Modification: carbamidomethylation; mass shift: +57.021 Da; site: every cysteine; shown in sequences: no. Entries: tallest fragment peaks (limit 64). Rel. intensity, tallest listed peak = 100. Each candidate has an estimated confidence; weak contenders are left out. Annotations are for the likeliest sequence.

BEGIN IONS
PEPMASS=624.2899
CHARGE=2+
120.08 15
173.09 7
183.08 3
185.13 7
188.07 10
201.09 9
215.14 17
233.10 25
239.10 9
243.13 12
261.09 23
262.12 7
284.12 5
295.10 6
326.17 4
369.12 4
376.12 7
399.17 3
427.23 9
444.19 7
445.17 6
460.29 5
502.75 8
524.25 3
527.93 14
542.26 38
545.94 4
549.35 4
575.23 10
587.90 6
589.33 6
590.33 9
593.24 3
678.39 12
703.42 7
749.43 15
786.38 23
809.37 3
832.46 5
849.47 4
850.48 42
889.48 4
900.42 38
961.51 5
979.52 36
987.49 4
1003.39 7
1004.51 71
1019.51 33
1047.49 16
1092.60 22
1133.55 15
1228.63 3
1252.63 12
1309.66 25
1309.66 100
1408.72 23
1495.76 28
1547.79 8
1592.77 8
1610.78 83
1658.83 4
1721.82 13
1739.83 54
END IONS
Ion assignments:
- y1, 185.13
- y3, 427.23
- y4, 542.26
- y6, 786.38
- y7, 900.42
- y8, 1047.49
- y8++, 524.25
- b2, 201.09
- b5, 593.24
- b2-H2O, 183.08
- b4-H2O, 444.19
- b4-NH3, 445.17
- b5-H2O, 575.23
- a2, 173.09
- F immonium, 120.08
Ranking:
* EAFNMIDQNR(+10) [99%]
Modified residues: a heavy SILAC label on R10
Molecular formula: C45[13C]6H80N12[15N]4O18S
Calculated monoisotopic mass: 1246.5640 Da
Error: +1.0 ppm
Order not fixed by the main ion series: E1-A2, Q8-N9

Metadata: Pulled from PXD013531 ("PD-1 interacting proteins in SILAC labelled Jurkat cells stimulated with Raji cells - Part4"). The sample was sourced from Homo sapiens. The sample: strain: Jurkat T cells with heavy-labelled Raji B cells; material: PD-1-OST affinity-purified complexes from cell lysate; extract: Strep-Tactin affinity purification. The enzyme used for digestion was trypsin. The spectra were recorded on Orbitrap Fusion Lumos. These are deconvoluted peaks, so an ion of higher charge, the precursor included, can appear at its 1+ m/z.